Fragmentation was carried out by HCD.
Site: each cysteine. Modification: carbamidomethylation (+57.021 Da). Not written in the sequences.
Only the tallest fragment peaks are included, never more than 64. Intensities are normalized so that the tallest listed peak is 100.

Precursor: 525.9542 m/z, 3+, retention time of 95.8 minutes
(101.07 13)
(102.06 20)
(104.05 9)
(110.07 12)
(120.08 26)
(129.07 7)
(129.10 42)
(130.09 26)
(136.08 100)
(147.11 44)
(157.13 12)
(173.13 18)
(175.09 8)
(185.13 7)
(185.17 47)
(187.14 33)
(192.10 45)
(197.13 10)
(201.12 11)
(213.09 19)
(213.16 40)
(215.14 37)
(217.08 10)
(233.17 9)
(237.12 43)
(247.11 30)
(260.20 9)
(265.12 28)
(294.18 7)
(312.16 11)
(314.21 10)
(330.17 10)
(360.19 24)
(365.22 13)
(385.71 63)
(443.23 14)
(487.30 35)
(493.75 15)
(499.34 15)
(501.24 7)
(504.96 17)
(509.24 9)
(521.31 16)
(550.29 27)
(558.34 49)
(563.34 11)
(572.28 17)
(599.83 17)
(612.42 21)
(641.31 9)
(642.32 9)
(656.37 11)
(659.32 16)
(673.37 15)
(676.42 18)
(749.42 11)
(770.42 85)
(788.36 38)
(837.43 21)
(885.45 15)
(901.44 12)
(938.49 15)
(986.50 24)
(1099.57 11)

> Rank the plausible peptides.
YTLVLTDPDAPSRK [confident, 99%]

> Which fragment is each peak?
[(129.10, "y1-H2O"), (130.09, "y1-NH3"), (136.08, "immonium Y"), (147.11, "y1"), (185.17, "int(LV-CO)"), (187.14, "int(TL-CO)"), (197.13, "int(TL-H2O)"), (213.09, "int(DP)"), (213.16, "int(LV)"), (215.14, "int(TL)"), (217.08, "int(TD)"), (237.12, "a2"), (247.11, "b2-H2O"), (265.12, "b2"), (312.16, "int(LTD-H2O)"), (314.21, "int(TLV)"), (330.17, "int(LTD)"), (360.19, "b3-H2O"), (385.71, "y7(2+)"), (443.23, "y8(2+)"), (487.30, "y4"), (493.75, "y9(2+)"), (550.29, "y10(2+)"), (558.34, "y5"), (599.83, "y11(2+)"), (656.37, "y12(2+)"), (673.37, "y6"), (770.42, "y7"), (885.45, "y8"), (986.50, "y9"), (1099.57, "y10")]

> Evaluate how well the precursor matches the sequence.
With a calculated m/z of 525.9508, the error comes to +6.6 ppm.

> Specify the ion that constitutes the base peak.
The signal at m/z 136.08 is annotated immonium Y: the immonium ion of tyrosine.

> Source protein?
Phosphatidylethanolamine-binding protein 1 (PEBP1, P30086), residues 64 to 77.

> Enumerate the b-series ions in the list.
b2.